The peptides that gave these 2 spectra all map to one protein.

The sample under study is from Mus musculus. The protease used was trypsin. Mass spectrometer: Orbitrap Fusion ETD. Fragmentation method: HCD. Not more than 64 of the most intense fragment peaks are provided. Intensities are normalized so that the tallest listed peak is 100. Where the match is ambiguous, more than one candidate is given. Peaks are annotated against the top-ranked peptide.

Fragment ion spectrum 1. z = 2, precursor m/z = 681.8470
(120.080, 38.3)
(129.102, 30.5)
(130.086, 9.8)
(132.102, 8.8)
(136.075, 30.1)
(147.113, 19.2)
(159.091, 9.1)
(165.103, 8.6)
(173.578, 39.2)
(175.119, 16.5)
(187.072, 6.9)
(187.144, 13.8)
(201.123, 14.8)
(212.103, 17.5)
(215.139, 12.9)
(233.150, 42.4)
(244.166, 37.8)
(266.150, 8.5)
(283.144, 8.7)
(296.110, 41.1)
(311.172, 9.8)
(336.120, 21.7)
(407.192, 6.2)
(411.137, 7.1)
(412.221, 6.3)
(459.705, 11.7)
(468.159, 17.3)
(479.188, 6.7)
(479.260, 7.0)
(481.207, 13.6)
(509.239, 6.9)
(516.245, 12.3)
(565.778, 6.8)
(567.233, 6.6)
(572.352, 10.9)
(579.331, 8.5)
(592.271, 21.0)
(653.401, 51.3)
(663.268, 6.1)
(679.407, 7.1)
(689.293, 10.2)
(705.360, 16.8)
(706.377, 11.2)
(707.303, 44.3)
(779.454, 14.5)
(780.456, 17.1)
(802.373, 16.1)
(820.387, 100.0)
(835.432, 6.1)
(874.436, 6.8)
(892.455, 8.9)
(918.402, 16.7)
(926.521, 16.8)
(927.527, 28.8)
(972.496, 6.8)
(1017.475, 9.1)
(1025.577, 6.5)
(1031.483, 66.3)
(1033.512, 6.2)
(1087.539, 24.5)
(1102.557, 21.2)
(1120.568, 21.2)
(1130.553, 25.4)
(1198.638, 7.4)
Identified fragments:
| m/z | ion |
|---|---|
| 132.102 | y1 |
| 233.150 | y2 |
| 592.271 | b5 |
| 705.360 | b6 |
| 820.387 | b7 |
| 1031.483 | b9 |
| 516.245 | b9 2+ |
| 1130.553 | b10 |
| 565.778 | b10 2+ |
| 215.139 | y2-H2O |
| 802.373 | b7-H2O |
| 1102.557 | a10 |
| 311.172 | internal PNV |
| 412.221 | internal PNVT |
| 479.188 | internal PEHD |
| 481.207 | internal HDLD |
| 707.303 | internal PEHDLD |
Candidate sequences:
1) IPEHDLDPNVTI [confident]

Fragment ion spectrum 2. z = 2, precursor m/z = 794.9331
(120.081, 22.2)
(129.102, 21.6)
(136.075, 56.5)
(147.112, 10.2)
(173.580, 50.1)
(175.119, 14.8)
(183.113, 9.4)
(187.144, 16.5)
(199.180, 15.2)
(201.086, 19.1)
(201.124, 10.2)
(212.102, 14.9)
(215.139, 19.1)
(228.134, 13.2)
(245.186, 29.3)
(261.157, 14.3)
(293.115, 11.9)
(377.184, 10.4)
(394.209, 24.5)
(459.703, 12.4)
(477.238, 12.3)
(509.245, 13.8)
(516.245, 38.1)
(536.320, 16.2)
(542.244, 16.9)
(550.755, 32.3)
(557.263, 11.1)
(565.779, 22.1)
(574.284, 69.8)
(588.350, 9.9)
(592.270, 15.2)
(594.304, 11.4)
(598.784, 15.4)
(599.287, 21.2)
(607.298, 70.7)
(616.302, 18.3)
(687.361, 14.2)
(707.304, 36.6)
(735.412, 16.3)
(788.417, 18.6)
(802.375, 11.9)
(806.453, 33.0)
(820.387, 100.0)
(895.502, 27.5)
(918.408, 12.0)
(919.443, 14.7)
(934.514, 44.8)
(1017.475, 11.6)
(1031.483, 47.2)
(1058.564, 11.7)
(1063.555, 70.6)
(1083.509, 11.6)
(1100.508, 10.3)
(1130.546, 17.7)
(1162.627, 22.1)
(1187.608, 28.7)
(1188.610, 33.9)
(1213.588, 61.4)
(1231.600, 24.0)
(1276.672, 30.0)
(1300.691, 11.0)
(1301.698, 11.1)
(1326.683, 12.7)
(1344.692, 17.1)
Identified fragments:
| m/z | ion |
|---|---|
| 245.186 | y2 |
| 592.270 | b5 |
| 820.387 | b7 |
| 1031.483 | b9 |
| 516.245 | b9 2+ |
| 1130.546 | b10 |
| 565.779 | b10 2+ |
| 1231.600 | b11 |
| 616.302 | b11 2+ |
| 1344.692 | b12 |
| 802.375 | b7-H2O |
| 557.263 | b10-NH3 2+ |
| 1213.588 | b11-H2O |
| 607.298 | b11-H2O 2+ |
| 1326.683 | b12-H2O |
| 707.304 | internal PEHDLD |
Candidate sequences:
1) IPEHDLDPNVTIIL [confident]

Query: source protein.
Ribosome-binding protein 1 (Rrbp1, Q99PL5).